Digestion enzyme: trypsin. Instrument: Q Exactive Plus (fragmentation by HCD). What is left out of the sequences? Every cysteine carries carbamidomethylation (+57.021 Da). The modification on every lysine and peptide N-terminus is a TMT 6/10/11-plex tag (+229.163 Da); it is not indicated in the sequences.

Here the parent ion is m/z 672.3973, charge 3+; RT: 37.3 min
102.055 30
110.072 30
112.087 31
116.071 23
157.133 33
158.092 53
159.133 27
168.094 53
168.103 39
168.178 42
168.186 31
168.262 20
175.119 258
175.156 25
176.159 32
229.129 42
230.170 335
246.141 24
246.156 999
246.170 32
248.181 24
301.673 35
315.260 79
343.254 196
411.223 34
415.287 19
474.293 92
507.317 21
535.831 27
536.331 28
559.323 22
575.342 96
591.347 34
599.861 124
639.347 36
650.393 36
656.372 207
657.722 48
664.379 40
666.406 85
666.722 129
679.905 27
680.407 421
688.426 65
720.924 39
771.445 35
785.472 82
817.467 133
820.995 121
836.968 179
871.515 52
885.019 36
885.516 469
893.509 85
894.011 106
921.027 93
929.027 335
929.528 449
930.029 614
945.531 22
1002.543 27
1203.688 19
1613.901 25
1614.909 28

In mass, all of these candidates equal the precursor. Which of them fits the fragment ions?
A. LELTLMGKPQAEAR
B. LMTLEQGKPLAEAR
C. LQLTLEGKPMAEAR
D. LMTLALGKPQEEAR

B
Compare the matched b and y ions: 8 for A, 23 for B, 8 for C and 13 for D.

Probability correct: 0.99
Matched peaks: 246.156 (y_2+), 885.516 (b_12++), 680.407 (b_8++), 230.170 (whole tag), 175.119 (y_1+), 656.372 (y_6+), 343.254 (b_1+), 836.968 (y_13++), 817.467 (b_5+), 666.722 (precursor-NH3+++), 599.861 (y_9++), 820.995 (b_11++), 575.342 (b_3+), 921.027 (b_13++), 474.293 (b_2+), 785.472 (b_10++), 315.260 (a_1+), 688.426 (b_4+), 158.092 (y_1-NH3+), 229.129 (y_2-NH3+), 664.379 (y_10++), 720.924 (y_11++), 639.347 (y_6-NH3+), 771.445 (y_12++), 411.223 (internal PLAE), 591.347 (y_9-NH3++), 112.087 (R-NH3 immonium), 102.055 (E immonium), 536.331 (y_8++ 13C), 1002.543 (b_7+), 535.831 (y_8++), 559.323 (y_5+), 945.531 (b_6+), 507.317 (y_7++), 415.287 (internal GK)